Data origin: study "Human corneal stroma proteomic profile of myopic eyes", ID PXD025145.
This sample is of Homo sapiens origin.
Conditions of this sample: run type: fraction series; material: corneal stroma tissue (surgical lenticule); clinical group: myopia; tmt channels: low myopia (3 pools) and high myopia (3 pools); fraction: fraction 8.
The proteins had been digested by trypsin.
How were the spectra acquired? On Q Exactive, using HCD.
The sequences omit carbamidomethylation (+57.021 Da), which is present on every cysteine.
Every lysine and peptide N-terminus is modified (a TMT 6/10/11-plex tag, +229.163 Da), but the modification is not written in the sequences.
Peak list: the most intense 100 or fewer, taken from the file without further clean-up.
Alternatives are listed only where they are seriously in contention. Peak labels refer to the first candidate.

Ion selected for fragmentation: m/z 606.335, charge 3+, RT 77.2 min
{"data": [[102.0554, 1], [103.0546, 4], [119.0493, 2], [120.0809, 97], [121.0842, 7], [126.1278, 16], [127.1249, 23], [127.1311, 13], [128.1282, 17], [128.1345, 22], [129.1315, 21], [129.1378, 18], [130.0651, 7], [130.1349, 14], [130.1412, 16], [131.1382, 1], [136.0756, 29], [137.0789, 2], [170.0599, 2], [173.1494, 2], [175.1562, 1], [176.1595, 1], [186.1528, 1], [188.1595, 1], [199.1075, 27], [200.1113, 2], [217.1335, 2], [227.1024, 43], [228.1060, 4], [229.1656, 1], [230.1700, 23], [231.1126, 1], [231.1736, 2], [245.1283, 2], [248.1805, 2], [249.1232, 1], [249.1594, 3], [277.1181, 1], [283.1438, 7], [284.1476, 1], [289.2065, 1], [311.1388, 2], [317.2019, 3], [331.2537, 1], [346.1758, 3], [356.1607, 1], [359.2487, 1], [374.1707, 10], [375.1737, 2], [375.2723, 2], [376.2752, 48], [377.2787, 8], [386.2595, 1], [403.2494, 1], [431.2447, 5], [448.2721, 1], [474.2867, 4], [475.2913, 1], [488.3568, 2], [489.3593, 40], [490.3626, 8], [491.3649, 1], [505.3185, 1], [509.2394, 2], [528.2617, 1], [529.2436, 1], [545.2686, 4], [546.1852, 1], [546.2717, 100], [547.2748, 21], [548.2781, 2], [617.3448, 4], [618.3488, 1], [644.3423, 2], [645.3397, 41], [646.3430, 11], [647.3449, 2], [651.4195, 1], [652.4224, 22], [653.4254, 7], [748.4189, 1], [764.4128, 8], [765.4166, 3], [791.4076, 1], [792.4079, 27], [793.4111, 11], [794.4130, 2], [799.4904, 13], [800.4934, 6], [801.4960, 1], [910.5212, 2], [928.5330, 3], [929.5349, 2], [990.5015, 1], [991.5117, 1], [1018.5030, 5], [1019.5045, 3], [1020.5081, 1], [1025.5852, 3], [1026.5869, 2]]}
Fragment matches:
m/z 376.28: y1 +K
m/z 489.36: y2 +L
m/z 652.42: y3 +Y
m/z 799.49: y4 +F
m/z 928.53: y5 +E
m/z 1025.59: y6 +P
m/z 317.20: b1 +S
m/z 431.24: b2 +N
m/z 546.27: b3 +D
m/z 645.34: b4 +V
m/z 792.41: b5 +F
m/z 1018.50: b7 +PE
m/z 359.25: y1-NH3
m/z 910.52: y5-H2O
m/z 528.26: b3-H2O
m/z 529.24: b3-NH3
m/z 289.21: a1
m/z 403.25: a2
m/z 617.34: a4
m/z 764.41: a5
m/z 990.50: a7
m/z 199.11: PE-CO internal
m/z 217.13: FP-CO internal
m/z 227.10: PE internal
m/z 245.13: FP internal
m/z 249.12: EF-CO internal
m/z 277.12: EF internal
m/z 283.14: FY-CO internal
m/z 311.14: FY internal
m/z 356.16: FPE-H2O internal
m/z 374.17: FPE internal
m/z 102.06: Imm-E
m/z 120.08: Imm-F
m/z 136.08: Imm-Y
m/z 230.17: whole tag
m/z 126.13: tag reporter
m/z 127.12: tag reporter
m/z 127.13: tag reporter
m/z 128.13: tag reporter
m/z 128.13: tag reporter
m/z 129.13: tag reporter
m/z 129.14: tag reporter
m/z 130.13: tag reporter
m/z 130.14: tag reporter
m/z 131.14: tag reporter
m/z 121.08: Imm-F isotope
m/z 137.08: Imm-Y isotope
m/z 200.11: PE-CO internal isotope
m/z 228.11: PE internal isotope
m/z 231.17: whole tag isotope
m/z 284.15: FY-CO internal isotope
m/z 375.17: FPE internal isotope
m/z 377.28: y1 isotope
m/z 490.36: y2 isotope
m/z 491.36: y2 2nd isotope
m/z 547.27: b3 isotope
m/z 548.28: b3 2nd isotope
m/z 618.35: a4 isotope
m/z 646.34: b4 isotope
m/z 647.34: b4 2nd isotope
m/z 653.43: y3 isotope
m/z 765.42: a5 isotope
m/z 793.41: b5 isotope
m/z 794.41: b5 2nd isotope
m/z 800.49: y4 isotope
m/z 801.50: y4 2nd isotope
m/z 929.53: y5 isotope
m/z 991.51: a7 isotope
m/z 1019.50: b7 isotope
m/z 1020.51: b7 2nd isotope
m/z 1026.59: y6 isotope
Proposed peptide: SNDVFPEFYLK [0.99]
Calculated mass: 1815.9813 Da; Share of listed intensity explained: 94%; Bonds covered: 10 of 10; Cleavage: one end was not made by the enzyme; Stretches of unproven order: none